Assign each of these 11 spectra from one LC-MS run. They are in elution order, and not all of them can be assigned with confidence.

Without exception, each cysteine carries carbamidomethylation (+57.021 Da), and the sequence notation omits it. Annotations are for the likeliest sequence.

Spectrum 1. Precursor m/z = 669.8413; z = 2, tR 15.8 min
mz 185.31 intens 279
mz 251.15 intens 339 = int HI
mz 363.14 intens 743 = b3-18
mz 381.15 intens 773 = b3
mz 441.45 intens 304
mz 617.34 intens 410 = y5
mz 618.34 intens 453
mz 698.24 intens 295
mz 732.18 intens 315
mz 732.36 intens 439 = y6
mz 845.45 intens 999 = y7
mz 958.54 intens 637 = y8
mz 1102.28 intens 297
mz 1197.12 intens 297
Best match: NEHIIDEANRK
Probability correct: 90%
Modifications: none
Intensity explained: 66%

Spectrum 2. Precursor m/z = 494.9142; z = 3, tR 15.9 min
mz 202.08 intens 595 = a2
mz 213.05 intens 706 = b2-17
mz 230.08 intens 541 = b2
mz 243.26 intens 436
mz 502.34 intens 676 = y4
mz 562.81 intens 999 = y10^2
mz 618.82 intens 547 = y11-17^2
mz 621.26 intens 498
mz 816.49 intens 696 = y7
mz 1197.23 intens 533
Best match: NDEGNHSNLLNKK
Probability correct: 90%
Modifications: none
Intensity explained: 76%

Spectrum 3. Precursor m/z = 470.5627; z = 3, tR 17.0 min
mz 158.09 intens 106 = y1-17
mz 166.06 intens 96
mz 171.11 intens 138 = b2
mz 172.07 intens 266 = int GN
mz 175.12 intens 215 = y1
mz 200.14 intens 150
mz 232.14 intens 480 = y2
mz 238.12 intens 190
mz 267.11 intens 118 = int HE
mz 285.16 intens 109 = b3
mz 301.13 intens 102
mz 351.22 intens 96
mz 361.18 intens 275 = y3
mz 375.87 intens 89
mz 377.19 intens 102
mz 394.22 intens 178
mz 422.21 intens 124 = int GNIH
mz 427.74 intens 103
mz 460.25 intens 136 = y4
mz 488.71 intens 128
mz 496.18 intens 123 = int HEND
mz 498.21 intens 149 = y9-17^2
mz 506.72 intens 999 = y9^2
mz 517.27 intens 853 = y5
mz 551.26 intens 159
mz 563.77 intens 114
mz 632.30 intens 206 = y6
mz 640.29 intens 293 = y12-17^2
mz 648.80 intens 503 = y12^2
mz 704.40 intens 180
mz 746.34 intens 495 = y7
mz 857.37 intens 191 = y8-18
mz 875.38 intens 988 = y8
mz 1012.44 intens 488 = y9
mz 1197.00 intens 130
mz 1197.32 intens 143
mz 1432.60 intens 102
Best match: IGNIHENDGVEGR
Probability correct: 99%
Modifications: none
Intensity explained: 78%

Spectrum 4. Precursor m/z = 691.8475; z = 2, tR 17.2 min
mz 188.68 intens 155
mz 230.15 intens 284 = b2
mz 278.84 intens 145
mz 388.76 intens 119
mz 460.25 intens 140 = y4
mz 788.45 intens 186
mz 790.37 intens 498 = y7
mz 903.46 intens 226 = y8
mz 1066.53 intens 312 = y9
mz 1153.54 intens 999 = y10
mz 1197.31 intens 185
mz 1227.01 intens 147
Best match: TKSYLSNESPTR
Probability correct: 90%
Modifications: none
Intensity explained: 72%

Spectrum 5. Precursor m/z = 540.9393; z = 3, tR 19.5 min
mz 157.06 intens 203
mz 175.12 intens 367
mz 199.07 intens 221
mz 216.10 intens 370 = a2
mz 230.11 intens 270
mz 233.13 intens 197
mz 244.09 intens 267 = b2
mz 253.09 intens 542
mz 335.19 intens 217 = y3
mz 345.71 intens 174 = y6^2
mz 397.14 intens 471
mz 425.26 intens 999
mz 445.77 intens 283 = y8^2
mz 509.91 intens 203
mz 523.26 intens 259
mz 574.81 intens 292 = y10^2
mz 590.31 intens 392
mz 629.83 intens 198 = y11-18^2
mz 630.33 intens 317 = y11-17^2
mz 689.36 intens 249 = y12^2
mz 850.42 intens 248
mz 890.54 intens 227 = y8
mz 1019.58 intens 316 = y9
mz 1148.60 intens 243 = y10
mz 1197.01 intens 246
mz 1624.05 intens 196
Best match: NETQEESLNKLSTK
Probability correct: 90%
Modifications: none
Intensity explained: 40%

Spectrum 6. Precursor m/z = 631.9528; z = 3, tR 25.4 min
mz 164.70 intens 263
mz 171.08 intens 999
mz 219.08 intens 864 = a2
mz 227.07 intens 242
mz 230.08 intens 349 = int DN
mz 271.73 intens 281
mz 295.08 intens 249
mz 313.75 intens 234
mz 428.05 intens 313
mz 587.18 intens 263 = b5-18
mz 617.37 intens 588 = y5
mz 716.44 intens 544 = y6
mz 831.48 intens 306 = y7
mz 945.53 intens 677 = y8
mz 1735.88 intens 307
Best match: DMQDDNMVNDVSINRK
Probability correct: 90%
Modifications: none
Intensity explained: 55%

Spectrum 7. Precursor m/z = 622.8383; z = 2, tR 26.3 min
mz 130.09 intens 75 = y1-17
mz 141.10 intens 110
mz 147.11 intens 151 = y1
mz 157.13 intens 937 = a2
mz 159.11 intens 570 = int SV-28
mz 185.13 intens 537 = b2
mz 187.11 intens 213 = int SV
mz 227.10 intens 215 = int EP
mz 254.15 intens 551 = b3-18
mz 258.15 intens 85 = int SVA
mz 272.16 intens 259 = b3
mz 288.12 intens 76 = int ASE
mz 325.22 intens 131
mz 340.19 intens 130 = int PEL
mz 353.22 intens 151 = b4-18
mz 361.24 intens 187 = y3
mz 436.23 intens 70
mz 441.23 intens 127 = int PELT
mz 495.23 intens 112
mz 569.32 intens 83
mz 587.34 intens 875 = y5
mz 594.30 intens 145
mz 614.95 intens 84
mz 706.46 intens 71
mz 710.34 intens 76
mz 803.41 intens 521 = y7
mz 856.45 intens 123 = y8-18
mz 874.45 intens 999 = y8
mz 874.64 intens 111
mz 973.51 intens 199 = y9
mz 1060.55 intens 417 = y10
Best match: ALSVASEPELTK
Probability correct: 99%
Modifications: none
Intensity explained: 88%

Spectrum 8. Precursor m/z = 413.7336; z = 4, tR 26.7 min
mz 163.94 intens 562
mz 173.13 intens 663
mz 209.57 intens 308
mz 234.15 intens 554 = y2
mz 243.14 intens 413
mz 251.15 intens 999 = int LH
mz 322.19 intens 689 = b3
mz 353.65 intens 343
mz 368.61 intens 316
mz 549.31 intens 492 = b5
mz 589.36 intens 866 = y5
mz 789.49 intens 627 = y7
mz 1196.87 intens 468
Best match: ALHLNADQSINKLSK
Probability correct: 90%
Modifications: none
Intensity explained: 58%

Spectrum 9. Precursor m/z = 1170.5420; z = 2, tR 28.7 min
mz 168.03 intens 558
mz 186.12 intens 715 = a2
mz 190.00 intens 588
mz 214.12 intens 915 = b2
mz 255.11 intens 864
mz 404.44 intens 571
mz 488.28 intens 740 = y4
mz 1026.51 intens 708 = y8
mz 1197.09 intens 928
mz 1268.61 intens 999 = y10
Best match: NVGNTINNNMNQNFNYNNIK
Probability correct: 60%
Not ruled out: none of these, 40%

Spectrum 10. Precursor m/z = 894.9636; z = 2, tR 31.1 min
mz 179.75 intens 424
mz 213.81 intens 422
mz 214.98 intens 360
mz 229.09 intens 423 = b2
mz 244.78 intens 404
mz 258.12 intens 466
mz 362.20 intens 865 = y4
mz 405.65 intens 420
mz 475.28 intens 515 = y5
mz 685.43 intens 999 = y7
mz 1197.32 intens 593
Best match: NNNNNKYEIPIIGASK
Probability correct: 90%
Modifications: none
Intensity explained: 48%

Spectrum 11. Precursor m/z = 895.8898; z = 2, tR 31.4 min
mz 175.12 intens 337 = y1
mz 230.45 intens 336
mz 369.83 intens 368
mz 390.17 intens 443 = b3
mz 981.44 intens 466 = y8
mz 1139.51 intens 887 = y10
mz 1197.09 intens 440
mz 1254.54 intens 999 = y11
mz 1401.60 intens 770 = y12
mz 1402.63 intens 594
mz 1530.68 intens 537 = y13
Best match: YPEFDGTTNETMMVR
Probability correct: 90%
Modifications: none
Intensity explained: 72%

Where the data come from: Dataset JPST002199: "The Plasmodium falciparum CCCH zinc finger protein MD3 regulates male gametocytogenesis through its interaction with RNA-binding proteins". Recorded for this sample: organism: Plasmodium falciparum. Protease: trypsin. The fragments were produced by HCD.